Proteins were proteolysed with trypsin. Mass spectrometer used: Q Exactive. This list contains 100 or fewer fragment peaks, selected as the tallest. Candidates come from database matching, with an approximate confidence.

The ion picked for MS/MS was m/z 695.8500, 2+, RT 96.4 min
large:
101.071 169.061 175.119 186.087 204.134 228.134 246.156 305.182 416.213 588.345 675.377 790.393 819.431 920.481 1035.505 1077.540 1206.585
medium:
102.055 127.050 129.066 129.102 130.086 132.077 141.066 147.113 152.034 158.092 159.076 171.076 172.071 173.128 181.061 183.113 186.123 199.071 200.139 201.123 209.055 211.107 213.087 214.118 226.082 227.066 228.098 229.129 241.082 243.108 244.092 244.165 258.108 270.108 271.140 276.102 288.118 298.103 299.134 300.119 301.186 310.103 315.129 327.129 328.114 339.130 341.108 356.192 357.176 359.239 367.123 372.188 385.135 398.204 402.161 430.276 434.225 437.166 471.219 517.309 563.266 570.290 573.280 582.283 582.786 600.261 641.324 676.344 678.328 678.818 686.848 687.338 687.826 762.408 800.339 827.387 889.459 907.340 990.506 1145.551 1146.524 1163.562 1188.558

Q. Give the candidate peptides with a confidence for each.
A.
1) LNQDTGSSASAIAR (prob. 0.99)

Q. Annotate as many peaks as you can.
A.
- imm Q, 101.071
- y1-17, 158.092
- y1, 175.119
- a2, 200.139
- b2-17, 211.107
- b2, 228.134
- y2-17, 229.129
- y2, 246.156
- b3, 356.192
- y3, 359.239
- internal-QDTG, 402.161
- y4, 430.276
- b4, 471.219
- y5, 517.309
- y12-18(2+), 573.280
- y12(2+), 582.283
- y6, 588.345
- y7, 675.377
- prec-18(2+), 686.848
- prec-17(2+), 687.338
- y8, 762.408
- y9, 819.431
- y10, 920.481
- y11, 1035.505
- b12, 1145.551
- y12, 1163.562